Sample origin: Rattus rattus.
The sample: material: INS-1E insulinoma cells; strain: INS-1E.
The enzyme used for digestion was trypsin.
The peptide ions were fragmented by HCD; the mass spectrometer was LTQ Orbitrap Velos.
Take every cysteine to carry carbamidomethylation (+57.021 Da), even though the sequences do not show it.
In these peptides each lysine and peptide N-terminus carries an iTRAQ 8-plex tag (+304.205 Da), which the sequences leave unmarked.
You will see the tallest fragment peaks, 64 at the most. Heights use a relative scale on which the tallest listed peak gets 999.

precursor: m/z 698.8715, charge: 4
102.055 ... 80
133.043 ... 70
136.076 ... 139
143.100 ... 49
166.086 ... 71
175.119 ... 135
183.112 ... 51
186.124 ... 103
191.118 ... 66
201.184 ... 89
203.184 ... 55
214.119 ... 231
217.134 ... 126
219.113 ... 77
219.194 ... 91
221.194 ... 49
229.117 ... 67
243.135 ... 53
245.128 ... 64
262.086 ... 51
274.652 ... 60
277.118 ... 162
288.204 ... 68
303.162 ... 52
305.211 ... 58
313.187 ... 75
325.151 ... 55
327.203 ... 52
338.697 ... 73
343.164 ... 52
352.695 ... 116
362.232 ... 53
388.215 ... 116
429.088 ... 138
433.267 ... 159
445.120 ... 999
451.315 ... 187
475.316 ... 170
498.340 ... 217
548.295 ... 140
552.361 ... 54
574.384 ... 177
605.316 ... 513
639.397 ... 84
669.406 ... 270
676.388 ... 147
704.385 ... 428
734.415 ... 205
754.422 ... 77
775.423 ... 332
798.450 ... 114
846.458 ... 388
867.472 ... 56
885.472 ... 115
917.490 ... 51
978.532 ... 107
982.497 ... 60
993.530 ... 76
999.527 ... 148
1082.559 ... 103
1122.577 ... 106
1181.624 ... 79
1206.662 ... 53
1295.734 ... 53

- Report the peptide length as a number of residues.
  The peptide has 23 residues.

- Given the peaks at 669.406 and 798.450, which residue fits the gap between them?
  The gap amounts to 129.044; the matching residue is glutamate (E) at residue mass 129.043.

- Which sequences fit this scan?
  - QDGVAAFEVNVIVM(ox)NSEGNPILR - confident

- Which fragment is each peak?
  605.316 -> b3, 704.385 -> b4, 846.458 -> b6, 775.423 -> b5, 669.406 -> y6, 498.340 -> y4, 433.267 -> b1, 999.527 -> y9, 676.388 -> a4, 548.295 -> b2, 175.119 -> y1, 885.472 -> y8, 798.450 -> y7, 1122.577 -> b8, 1082.559 -> y10-CH4SO, 102.055 -> immonium E, 1181.624 -> y11-CH4SO, 993.530 -> b7, 313.187 -> internal VNV, 288.204 -> y2, 982.497 -> y9-NH3, 305.211 -> cleaved tag, 867.472 -> y8-H2O, 325.151 -> internal EVN-H2O, 327.203 -> internal NVI, 343.164 -> internal EVN

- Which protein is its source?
  Wnt inhibitory factor 1 (Wif1, Q6IN38, Rattus norvegicus), residues 144 to 166.

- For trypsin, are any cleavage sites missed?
  Missed sites: 0.

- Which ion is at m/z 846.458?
  m/z 846.458 is due to b6, that is, the first 6 residues (QDGVAA), charge 1+.

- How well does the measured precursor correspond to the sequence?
  theoretical_mz=698.8693; error=+3.1 ppm.